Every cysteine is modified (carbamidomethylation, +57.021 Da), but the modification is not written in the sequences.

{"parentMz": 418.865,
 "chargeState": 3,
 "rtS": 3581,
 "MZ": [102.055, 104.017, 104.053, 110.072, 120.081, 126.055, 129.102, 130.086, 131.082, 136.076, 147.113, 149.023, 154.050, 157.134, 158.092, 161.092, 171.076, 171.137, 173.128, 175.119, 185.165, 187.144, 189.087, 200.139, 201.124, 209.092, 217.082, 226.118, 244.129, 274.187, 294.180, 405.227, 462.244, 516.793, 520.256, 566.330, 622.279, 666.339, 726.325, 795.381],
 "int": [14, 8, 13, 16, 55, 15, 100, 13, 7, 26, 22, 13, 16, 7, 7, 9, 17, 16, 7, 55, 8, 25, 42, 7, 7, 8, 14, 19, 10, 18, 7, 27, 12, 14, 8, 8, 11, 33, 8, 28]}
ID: SEDKEGGFMVR
Certainty: near certain, 99%
Other possibilities: -
Molecular formula: C52H83N15O19S | Theoretical neutral mass: 1253.5710 Da | Share of listed intensity explained: 44% | Bonds covered: 7 of 10 | Protein: Tyrosine-protein kinase Tec (TEC, P42680) | Position in protein: 263-273 | Species: Homo sapiens | Order taken from the database: S1-E2, G6-F8
Labelled peaks:
102.055 immonium E
104.053 immonium M
120.081 immonium F
158.092 y(1)-17
175.119 y(1)
189.087 a(2)
217.082 b(2)
244.129 int(DK)
274.187 y(2)
405.227 y(3)
462.244 y(8)^2+
666.339 y(6)
795.381 y(7)

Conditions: Organism of origin: Homo sapiens. Experimental condition: strain: primary erythroid progenitor (CFU-E) cells; material: whole cell lysate; clinical group: healthy donor; treatment: unstimulated, growth factor deprived; method: label-free LC-MS/MS, Q Exactive. Proteolysis: trypsin. The peptide ions were fragmented by HCD.